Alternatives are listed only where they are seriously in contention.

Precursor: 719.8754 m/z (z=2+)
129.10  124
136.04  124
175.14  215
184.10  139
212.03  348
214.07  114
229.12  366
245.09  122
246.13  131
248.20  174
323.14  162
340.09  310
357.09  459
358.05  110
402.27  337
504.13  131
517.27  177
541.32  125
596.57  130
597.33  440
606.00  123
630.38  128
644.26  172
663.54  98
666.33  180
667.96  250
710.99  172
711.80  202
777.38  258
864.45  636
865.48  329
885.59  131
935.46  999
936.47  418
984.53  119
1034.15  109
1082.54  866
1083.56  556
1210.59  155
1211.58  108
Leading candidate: VEQHVSNAASLGAR (good, 90%)
Modifications: none | Calculated mass: 1437.7324 Da | Bonds covered: 5 of 13 | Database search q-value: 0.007 | Protein: Succinate-semialdehyde dehydrogenase (aldh5a1.L, A0A1L8FY56) | Taxon: Xenopus laevis | Neutral mass: 1437.736 Da | Order not fixed by the main ion series: V1-E2, H4-N7, A8-G12
Identified fragments:
| m/z | ion |
|---|---|
| 175.14 | y1 |
| 229.12 | b2 |
| 246.13 | y2 |
| 323.14 | y7++ |
| 340.09 | b3-NH3 |
| 357.09 | b3 |
| 358.05 | b3 isotope |
| 597.33 | b12++ |
| 606.00 | y12++ |
| 710.99 | prec-H2O++ |
| 777.38 | b7-NH3 |
| 1082.54 | y11 |
| 1083.56 | y11 isotope |
| 1210.59 | y12 |
| 1211.58 | y12 isotope |

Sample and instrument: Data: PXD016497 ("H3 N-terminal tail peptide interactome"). This one is from Xenopus laevis. Sample details: material: egg extract; extract: biotinylated H3.3 N-terminal tail peptide pull-down, streptavidin beads. For digestion, trypsin was used. Which instrument and fragmentation? Orbitrap Fusion and HCD. Fragment masses are of low resolution, good to about 0.5 m/z.